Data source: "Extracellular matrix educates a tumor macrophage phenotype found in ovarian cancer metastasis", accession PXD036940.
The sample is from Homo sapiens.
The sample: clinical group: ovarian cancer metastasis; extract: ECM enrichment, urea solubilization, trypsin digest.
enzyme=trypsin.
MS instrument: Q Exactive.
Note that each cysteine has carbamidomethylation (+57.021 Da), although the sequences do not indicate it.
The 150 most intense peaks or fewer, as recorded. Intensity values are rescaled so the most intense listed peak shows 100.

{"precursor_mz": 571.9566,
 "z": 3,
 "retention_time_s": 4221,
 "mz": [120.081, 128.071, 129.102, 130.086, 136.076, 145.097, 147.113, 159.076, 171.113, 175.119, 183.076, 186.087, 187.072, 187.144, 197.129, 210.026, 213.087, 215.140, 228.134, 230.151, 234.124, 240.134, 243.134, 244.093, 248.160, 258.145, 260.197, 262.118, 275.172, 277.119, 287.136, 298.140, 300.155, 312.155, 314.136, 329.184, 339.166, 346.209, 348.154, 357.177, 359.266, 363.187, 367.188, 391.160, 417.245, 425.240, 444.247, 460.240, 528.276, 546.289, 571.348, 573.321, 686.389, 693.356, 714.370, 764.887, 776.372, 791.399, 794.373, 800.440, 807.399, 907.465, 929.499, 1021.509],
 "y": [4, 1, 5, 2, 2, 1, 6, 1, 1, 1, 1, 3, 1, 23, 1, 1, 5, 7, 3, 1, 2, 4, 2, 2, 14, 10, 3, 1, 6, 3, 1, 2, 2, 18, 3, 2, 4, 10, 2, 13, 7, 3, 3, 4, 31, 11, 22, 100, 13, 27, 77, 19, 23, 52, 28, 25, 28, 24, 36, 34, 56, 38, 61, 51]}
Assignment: (+43.01)-AATSRYTLNFEAAQK - 0.85
Theoretical neutral mass: 1712.8482 Da
Matched intensity: 54%
Backbone bonds with an ion: 10 of 14
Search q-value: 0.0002
Protein: Versican core protein (VCAN, P13611)
Order not fixed by the main ion series: A1-A2, S4-T7
Identified fragments: 120.081 immonium F, 129.102 y(1)-H2O, 130.086 y(1)-NH3, 136.076 immonium Y, 147.113 y(1), 186.087 b(2), 187.144 int TL-CO, 197.129 int TL-H2O, 215.140 int TL, 228.134 int LN, 234.124 int NF-CO, 258.145 y(2)-NH3, 262.118 int NF, 275.172 y(2), 277.119 int FE, 287.136 b(3), 329.184 y(3)-NH3, 346.209 y(3), 348.154 int FEA, 391.160 int NFE, 417.245 y(4), 528.276 y(5)-H2O, 546.289 y(5), 693.356 y(6), 714.370 y(12) 2+, 764.887 y(13) 2+, 776.372 b(7)-H2O, 791.399 y(14)-H2O 2+, 794.373 b(7), 807.399 y(7), 907.465 b(8), 1021.509 b(9)